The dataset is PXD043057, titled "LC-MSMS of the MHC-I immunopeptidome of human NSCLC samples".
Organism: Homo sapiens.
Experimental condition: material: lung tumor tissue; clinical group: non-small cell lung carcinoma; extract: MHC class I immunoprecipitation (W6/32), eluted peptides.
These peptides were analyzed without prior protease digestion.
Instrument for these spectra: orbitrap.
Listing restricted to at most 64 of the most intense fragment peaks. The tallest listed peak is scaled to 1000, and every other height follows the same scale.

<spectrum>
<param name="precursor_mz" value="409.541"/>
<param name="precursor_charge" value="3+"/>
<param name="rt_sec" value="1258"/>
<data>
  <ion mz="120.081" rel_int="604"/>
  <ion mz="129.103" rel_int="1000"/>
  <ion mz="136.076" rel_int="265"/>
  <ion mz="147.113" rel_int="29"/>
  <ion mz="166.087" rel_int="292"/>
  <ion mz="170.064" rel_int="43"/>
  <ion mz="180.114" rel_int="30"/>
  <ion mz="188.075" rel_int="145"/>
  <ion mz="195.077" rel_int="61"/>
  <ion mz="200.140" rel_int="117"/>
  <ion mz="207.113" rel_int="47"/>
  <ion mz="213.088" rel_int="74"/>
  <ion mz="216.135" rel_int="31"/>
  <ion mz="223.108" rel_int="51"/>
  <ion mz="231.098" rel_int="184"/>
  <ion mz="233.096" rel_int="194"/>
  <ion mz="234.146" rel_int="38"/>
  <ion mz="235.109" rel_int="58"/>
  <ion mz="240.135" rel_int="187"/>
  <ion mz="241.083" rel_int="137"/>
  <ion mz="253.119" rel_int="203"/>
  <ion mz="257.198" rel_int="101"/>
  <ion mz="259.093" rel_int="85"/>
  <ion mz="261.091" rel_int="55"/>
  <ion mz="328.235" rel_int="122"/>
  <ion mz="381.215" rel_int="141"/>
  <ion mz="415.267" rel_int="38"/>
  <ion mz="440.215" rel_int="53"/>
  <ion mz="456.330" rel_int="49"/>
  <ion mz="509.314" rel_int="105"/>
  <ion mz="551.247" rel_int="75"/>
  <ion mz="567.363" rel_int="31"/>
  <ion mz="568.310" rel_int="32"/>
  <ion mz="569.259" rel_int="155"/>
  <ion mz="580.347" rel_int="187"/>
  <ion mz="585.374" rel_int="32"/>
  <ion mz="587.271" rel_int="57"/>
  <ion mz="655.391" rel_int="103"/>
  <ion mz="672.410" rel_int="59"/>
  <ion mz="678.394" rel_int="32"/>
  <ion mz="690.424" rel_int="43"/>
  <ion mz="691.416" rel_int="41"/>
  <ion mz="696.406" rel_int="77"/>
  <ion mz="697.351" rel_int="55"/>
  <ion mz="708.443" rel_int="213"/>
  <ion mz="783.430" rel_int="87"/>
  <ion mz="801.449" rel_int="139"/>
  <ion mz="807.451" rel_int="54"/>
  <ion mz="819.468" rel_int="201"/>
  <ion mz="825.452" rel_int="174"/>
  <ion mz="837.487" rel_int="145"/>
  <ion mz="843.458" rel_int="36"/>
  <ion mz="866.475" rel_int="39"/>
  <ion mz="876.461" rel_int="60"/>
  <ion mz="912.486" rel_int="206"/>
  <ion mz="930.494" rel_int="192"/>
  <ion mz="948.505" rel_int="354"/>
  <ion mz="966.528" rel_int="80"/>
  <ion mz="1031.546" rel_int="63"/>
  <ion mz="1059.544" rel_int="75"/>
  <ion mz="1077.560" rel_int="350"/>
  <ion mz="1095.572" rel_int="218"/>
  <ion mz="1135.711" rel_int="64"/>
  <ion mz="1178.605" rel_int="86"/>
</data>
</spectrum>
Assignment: MEEEKAKKSF
Assignment confidence: almost certain, 99%
Modified residues: none | Share of listed intensity explained: 47% | Protein: Uncharacterized protein C11orf96 (C11orf96, Q7Z7L8) | Residues: 74-83 | Protein's organism: Homo sapiens | Observed mass: 1225.601 Da | Order taken from the database: none
Explained peaks:
120.081: F immonium
166.087: y1
200.140: int(KA)
216.135: int(KS)
231.098: int(EE-CO)
233.096: a2
235.109: y2-H2O
241.083: int(EE-H2O)
253.119: y2
257.198: int(KK)
259.093: int(EE)
261.091: b2
328.235: int(KAK)
381.215: y3
415.267: int(AKKS)
456.330: int(KAKK)
509.314: y4
580.347: y5
691.416: y6-NH3
708.443: y6
819.468: y7-H2O
837.487: y7
966.528: y8
1077.560: y9-H2O
1095.572: y9